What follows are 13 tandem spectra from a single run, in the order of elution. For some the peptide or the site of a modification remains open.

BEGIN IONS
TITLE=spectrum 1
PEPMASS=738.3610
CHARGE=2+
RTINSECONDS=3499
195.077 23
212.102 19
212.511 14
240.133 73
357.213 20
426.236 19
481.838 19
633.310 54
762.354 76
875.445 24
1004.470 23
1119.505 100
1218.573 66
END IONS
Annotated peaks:
y5+ 633.310
y6+ 762.354
y7+ 875.445
y8+ 1004.470
y9+ 1119.505
y10+ 1218.573
b3+ 357.213
b2-H2O+ 240.133
Best match: EKVDEIEAQQMR, near certain, 99%
PTMs: none; Monoisotopic mass: 1474.7086 Da; Taxon: Pseudomonas aeruginosa; Residues whose order the peaks leave open: E1-K2, A8-R12

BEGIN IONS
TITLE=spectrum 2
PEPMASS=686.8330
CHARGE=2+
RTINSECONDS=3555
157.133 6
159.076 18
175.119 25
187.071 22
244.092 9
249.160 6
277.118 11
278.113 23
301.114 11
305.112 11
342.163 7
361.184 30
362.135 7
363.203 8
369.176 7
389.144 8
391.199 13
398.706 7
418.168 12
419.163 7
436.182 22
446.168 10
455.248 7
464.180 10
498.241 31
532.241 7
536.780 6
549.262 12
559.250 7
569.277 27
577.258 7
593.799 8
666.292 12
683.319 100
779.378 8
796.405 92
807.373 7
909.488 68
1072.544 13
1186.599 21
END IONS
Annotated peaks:
y1+ 175.119
y3+ 361.184
y4+ 498.241
y5+ 569.277
y6+ 683.319
y6++ 342.163
y7+ 796.405
y7++ 398.706
y8+ 909.488
y8++ 455.248
y9+ 1072.544
y9++ 536.780
y11+ 1186.599
y11++ 593.799
b2+ 187.071
b3+ 244.092
b4+ 301.114
b5+ 464.180
b6+ 577.258
y6-NH3+ 666.292
y7-NH3+ 779.378
b5-H2O+ 446.168
b6-H2O+ 559.250
a2+ 159.076
a5+ 436.182
a6+ 549.262
GGY internal 278.113
GGYL internal 391.199
Best match: GEGGYLINAHGER, near certain, 99%
PTMs: none; Monoisotopic mass: 1371.6531 Da; Taxon: Pseudomonas aeruginosa; Residues whose order the peaks leave open: G1-E2, G11-E12

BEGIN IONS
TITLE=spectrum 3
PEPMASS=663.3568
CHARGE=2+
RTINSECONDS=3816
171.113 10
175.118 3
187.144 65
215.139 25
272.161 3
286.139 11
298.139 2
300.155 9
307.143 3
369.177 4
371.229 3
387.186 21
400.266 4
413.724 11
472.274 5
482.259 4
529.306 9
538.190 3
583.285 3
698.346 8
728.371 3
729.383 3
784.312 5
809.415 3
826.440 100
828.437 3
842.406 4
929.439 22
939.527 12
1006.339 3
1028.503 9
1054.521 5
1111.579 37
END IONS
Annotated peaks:
y3+ 400.266
y4+ 529.306
y6+ 729.383
y7+ 826.440
y7++ 413.724
y8+ 939.527
y10+ 1111.579
b2+ 215.139
b3+ 272.161
b4+ 387.186
y7-NH3+ 809.415
b4-H2O+ 369.177
b5-H2O+ 482.259
a2+ 187.144
LG internal 171.113
LGD internal 286.139
PAE internal 298.139
PAEER internal 583.285
Best match: TLGDLPAEERPK, near certain, 99%
PTMs: none; Monoisotopic mass: 1324.6987 Da; Taxon: Pseudomonas aeruginosa; Residues whose order the peaks leave open: T1-L2, A7-E8, R10-K12

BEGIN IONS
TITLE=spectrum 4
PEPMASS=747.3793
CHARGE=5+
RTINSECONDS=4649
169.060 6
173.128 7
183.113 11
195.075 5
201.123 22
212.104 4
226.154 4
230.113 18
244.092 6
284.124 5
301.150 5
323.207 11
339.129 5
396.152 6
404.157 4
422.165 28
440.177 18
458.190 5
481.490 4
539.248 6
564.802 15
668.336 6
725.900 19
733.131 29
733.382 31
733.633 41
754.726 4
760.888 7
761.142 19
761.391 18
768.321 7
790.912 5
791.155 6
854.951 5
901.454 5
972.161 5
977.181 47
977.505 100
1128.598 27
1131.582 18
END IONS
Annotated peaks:
y10+ 1128.598
y10++ 564.802
y13++ 725.900
y15++ 854.951
y20++ 1131.582
y20+++ 754.726
y26+++ 977.181
b25+++ 901.454
b2-H2O+ 169.060
b5-H2O+ 458.190
PAD internal 284.124
PPK internal 323.207
PADQQK internal 668.336
Best match: EGSTTVTQPADQQKPEAQKEEPPKPGSTLEQLQR, toss-up, 60%

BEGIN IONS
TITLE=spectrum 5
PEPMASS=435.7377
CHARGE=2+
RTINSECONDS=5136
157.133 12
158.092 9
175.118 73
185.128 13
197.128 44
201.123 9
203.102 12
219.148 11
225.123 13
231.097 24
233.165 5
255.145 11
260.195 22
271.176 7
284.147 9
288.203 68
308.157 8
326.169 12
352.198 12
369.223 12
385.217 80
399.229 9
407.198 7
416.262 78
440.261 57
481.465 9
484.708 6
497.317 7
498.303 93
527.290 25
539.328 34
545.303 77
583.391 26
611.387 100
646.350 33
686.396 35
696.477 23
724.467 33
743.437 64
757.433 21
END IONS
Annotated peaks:
y1+ 175.118
y2+ 288.203
y3+ 416.262
y4+ 545.303
y5+ 646.350
b2+ 225.123
b3+ 326.169
y1-NH3+ 158.092
y2-NH3+ 271.176
y4-H2O+ 527.290
b3-H2O+ 308.157
a2+ 197.128
Best match: (pyro)-QLTEQLR, near certain, 99%
PTMs: cyclisation to pyroglutamate on the N-terminus; Monoisotopic mass: 869.4607 Da; Residues whose order the peaks leave open: Q1-L2

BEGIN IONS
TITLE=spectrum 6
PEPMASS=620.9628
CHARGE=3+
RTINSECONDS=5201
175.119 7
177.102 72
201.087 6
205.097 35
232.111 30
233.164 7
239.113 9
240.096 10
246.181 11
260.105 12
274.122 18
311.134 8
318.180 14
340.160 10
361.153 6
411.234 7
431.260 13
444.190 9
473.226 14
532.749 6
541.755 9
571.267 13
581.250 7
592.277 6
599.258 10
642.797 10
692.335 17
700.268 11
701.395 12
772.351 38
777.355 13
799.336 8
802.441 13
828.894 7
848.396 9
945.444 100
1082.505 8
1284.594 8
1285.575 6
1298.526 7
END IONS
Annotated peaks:
y2+ 246.181
y4+ 431.260
y7+ 777.355
y8+ 848.396
y9+ 945.444
y9++ 473.226
y10+ 1082.505
y10++ 541.755
y11++ 592.277
y12+ 1284.594
y12++ 642.797
y13++ 692.335
y14++ 772.351
y15++ 828.894
b2+ 205.097
b3+ 318.180
y10-H2O++ 532.749
a2+ 177.102
EA internal 201.087
C(cam)V-CO internal 232.111
TH internal 239.113
C(cam)V internal 260.105
IC(cam) internal 274.122
TTH internal 340.160
C(cam)VT internal 361.153
Best match: GFIC(cam)VTTHPAGC(cam)EANVK, near certain, 99%
PTMs: carbamidomethylation on C4 and carbamidomethylation on C12; Monoisotopic mass: 1859.8658 Da; Taxon: Pseudomonas aeruginosa; Residues whose order the peaks leave open: G1-F2, G11-E13, A14-N15, V16-K17

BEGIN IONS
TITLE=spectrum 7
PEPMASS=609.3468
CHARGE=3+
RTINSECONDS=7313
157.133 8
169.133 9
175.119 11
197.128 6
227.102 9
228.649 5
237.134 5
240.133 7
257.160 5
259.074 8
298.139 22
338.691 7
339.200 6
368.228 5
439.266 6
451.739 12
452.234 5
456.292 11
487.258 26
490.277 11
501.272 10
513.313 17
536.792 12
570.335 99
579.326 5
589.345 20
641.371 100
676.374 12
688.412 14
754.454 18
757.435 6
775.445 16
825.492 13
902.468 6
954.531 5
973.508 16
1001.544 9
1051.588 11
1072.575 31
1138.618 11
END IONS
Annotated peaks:
y1+ 175.119
y4+ 456.292
y4++ 228.649
y5+ 513.313
y5++ 257.160
y6+ 570.335
y7+ 641.371
y8+ 754.454
y9+ 825.492
y10+ 954.531
y11+ 1051.588
y12+ 1138.618
b2+ 197.128
b4+ 339.200
b6+ 589.345
b7+ 688.412
b8+ 775.445
b10+ 1001.544
b10++ 501.272
b11+ 1072.575
b11++ 536.792
y4-NH3+ 439.266
b8-H2O+ 757.435
a2+ 169.133
PE internal 227.102
HV internal 237.134
PAA internal 240.133
PEA internal 298.139
PAAIH internal 490.277
Best match: VPAAIHVSPEAIAGGPLAR, near certain, 99%
PTMs: none; Monoisotopic mass: 1825.0210 Da; Taxon: Pseudomonas aeruginosa; Residues whose order the peaks leave open: V1-P2, I5-H6, P16-A18

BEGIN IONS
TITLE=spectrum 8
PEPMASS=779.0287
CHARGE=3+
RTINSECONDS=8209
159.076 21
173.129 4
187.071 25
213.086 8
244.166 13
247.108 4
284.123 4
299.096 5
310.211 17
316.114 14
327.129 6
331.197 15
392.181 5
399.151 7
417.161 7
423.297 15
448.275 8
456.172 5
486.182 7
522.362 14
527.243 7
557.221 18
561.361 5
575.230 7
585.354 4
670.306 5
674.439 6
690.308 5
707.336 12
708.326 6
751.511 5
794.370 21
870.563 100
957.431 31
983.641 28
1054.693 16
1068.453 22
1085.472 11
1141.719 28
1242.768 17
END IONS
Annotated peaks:
y2+ 244.166
y3+ 331.197
y6+ 707.336
y7+ 794.370
y8+ 957.431
b6+ 708.326
y9-NH3+ 1068.453
b2-NH3+ 213.086
b3-H2O+ 327.129
b5-H2O+ 527.243
b6-H2O+ 690.308
YLD internal 392.181
Best match: QTDSIYLDNSIQYSDFNSPK, very likely, 90%
PTMs: none; Monoisotopic mass: 2334.0652 Da; Taxon: Pseudomonas aeruginosa; Residues whose order the peaks leave open: Q1-Y6, L7-Q12, D15-N17, P19-K20

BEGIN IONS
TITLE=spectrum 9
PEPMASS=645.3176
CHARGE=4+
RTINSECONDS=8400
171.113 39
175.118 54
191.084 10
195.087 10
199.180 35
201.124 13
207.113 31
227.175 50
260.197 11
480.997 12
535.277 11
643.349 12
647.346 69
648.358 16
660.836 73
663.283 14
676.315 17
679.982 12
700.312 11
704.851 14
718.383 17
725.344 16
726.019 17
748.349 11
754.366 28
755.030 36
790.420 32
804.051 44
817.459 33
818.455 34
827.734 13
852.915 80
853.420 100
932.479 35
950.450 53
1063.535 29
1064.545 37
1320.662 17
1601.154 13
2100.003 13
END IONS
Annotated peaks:
y1+ 175.118
y5+ 647.346
y6+ 718.383
y7+ 817.459
y8+ 932.479
y9++ 535.277
y12+ 1320.662
y12++ 660.836
y16++ 852.915
y19+++ 676.315
y20+++ 725.344
y21+++ 754.366
b2+ 171.113
GH internal 195.087
y7+ isotope 818.455
y16++ isotope 853.420
Best match: VAFSFQGHPEASPGPHDVAPLFDR, very likely, 90%
PTMs: none; Monoisotopic mass: 2577.2401 Da; Taxon: Pseudomonas aeruginosa; Residues whose order the peaks leave open: V1-A2, Q6-H8, P9-S12, P13-P15, P20-D23

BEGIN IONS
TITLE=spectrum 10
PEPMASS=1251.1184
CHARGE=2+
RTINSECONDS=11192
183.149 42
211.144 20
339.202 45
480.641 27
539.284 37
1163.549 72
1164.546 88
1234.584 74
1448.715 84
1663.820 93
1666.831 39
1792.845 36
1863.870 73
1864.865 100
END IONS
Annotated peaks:
y9+ 1163.549
y10+ 1234.584
y12+ 1448.715
y14+ 1663.820
y15+ 1792.845
y16+ 1863.870
LP-CO internal 183.149
LP internal 211.144
PIQ internal 339.202
PIQAE internal 539.284
y9+ isotope 1164.546
y16+ isotope 1864.865
Best match: EGLPIQAESQTLASTTFQNYFR, very likely, 90%
PTMs: none; Monoisotopic mass: 2500.2234 Da; Taxon: Pseudomonas aeruginosa; Residues whose order the peaks leave open: E1-Q6, S9-Q10, T11-L12, S14-R22

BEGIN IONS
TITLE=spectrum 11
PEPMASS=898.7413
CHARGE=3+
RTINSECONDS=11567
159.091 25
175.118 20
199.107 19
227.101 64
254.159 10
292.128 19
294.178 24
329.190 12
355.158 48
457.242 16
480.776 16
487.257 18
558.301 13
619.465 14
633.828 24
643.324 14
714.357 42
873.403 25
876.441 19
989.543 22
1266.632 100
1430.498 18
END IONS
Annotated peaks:
y2+ 294.178
y3+ 457.242
y4+ 643.324
y5+ 714.357
y10+ 1266.632
y10++ 633.828
EP-CO internal 199.107
EP internal 227.101
YQ internal 292.128
QEP internal 355.158
Imm-W 159.091
Best match: EMIEEM(ox)ASAYQEPEQVVAWYFK, long shot, 35%; else EM(ox)IEEMASAYQEPEQVVAWYFK, long shot, 20%

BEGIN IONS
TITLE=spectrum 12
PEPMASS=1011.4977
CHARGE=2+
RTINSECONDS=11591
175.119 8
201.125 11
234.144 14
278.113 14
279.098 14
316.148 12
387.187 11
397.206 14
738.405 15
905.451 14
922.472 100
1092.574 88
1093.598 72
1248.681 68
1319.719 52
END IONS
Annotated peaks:
y1+ 175.119
y8+ 922.472
y10+ 1092.574
y12+ 1248.681
y13+ 1319.719
b2+ 279.098
y8-NH3+ 905.451
YN internal 278.113
Best match: YDYNFAGVGIPGLTFMTR, very likely, 90%
PTMs: none; Monoisotopic mass: 2020.9717 Da; Taxon: Pseudomonas aeruginosa; Residues whose order the peaks leave open: Y1-D2, Y3-F5, G7-V8, G9-I10, P11-T17

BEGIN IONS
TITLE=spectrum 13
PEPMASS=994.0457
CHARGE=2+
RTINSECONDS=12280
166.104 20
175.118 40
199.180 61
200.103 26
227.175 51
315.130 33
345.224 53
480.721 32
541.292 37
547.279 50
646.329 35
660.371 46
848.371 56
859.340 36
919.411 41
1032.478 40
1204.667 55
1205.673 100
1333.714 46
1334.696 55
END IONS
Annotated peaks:
y1+ 175.118
y3+ 345.224
y5+ 547.279
y6+ 660.371
y11+ 1204.667
y12+ 1333.714
b2+ 227.175
b5+ 541.292
a2+ 199.180
AQ internal 200.103
AQD internal 315.130
Best match: ILAQDLENGFLLLSDLGR, very likely, 90%
PTMs: none; Monoisotopic mass: 1986.0786 Da; Taxon: Pseudomonas aeruginosa; Residues whose order the peaks leave open: A3-D5, N8-L12, S14-D15, L16-G17

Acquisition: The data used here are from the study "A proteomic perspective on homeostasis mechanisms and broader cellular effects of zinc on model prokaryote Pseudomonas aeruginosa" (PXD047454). Origin (species): Pseudomonas aeruginosa PAO1. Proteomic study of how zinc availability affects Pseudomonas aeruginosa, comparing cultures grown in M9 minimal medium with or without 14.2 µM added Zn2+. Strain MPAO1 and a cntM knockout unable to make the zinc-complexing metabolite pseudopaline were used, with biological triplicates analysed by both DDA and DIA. Recorded for this sample: material: cells; medium: M9 minimal medium; time: 16 h (mid-log phase). Proteins were subjected to digestion with trypsin. Instrument for these spectra: Q Exactive.